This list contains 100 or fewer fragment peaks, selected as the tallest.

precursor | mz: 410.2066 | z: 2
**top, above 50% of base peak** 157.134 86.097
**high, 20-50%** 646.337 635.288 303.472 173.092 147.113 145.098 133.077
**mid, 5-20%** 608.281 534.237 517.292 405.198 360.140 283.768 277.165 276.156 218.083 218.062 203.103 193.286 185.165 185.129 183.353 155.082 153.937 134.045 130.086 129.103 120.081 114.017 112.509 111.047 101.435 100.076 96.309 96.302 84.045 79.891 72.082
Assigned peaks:
| m/z | ion |
|---|---|
| 147.113 | y1 |
| 276.156 | y2 |
| 405.198 | y3 |
| 534.237 | y4 |
| 635.288 | y5 |
| 185.129 | b2 |
| 129.103 | y1-H2O |
| 130.086 | y1-NH3 |
| 157.134 | a2 |
| 360.140 | internal TEE |
| 84.045 | imm E-H2O |
| 86.097 | imm L/I |
Leading candidate: ALTEEEK
Match confidence: 90%
Modifications: none
Elemental formula: C34H58N8O15
Theoretical neutral mass: 818.4022 Da
Mass error: -4.3 ppm
Explained intensity: 47%
Observed mass: 818.399 Da
Order taken from the database: A1-L2

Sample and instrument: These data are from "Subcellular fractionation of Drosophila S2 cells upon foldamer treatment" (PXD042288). Biological source: Drosophila melanogaster. Recorded for this sample: material: cultured cells; medium: Schneider's Drosophila medium; time: 48 h. Proteolytic enzyme: trypsin. MS2 spectra: HCD, acquired on Q Exactive HF.